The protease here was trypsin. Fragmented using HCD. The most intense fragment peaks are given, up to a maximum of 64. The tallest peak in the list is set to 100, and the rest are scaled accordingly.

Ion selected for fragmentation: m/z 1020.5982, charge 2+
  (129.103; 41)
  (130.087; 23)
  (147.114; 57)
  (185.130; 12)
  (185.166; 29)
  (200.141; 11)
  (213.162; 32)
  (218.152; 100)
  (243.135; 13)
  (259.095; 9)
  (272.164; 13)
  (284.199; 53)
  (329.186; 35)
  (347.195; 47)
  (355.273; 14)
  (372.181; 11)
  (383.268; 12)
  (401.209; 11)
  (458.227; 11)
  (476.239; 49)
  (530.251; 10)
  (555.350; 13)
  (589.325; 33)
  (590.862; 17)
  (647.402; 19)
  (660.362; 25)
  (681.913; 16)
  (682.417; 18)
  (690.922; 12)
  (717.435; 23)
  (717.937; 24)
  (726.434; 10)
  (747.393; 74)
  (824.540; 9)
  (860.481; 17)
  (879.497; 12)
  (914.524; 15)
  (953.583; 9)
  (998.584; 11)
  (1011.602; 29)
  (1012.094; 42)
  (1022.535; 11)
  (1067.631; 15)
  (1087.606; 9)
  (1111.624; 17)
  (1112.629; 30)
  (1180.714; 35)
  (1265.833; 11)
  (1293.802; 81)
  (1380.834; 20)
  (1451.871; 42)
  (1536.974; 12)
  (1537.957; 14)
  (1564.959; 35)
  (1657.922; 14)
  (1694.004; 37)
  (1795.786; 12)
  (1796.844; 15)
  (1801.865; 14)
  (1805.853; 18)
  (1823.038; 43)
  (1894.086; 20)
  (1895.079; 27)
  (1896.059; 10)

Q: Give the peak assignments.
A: 218.152: y2; 1293.802: b12; 747.393: y7; 147.114: y1; 284.199: b3; 476.239: y4; 347.195: y3; 1823.038: b17; 1012.094: parent-NH3²⁺; 1451.871: b14; 129.103: y1-H2O; 1694.004: b16; 329.186: y3-H2O; 1180.714: b11; 1564.959: b15; 589.325: y5; 213.162: b2; 185.166: a2; 1011.602: parent-H2O²⁺; 1895.079: b18 isotope; 660.362: y6; 717.937: b14-H2O²⁺ isotope; 717.435: b14-H2O²⁺; 130.087: y1-NH3; 1380.834: b13; 1894.086: b18; 647.402: b12²⁺; 682.417: b13-H2O²⁺ isotope; 590.862: b11²⁺; 860.481: y8; 681.913: b13-H2O²⁺; 1067.631: b10; 914.524: y17²⁺; 355.273: a4; 1657.922: y15; 555.350: b6; 272.164: int. AVT; 243.135: int. LE; 690.922: b13²⁺; 185.130: int. LA; 383.268: b4; 200.141: y2-H2O; 458.227: y4-H2O; 372.181: int. LEE; 401.209: int. SALE; 726.434: b14²⁺; 824.540: b8; 259.095: int. EE; 1087.606: y10; 953.583: b9

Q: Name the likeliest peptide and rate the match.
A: VLAVTAIRENLISALEEAK 99%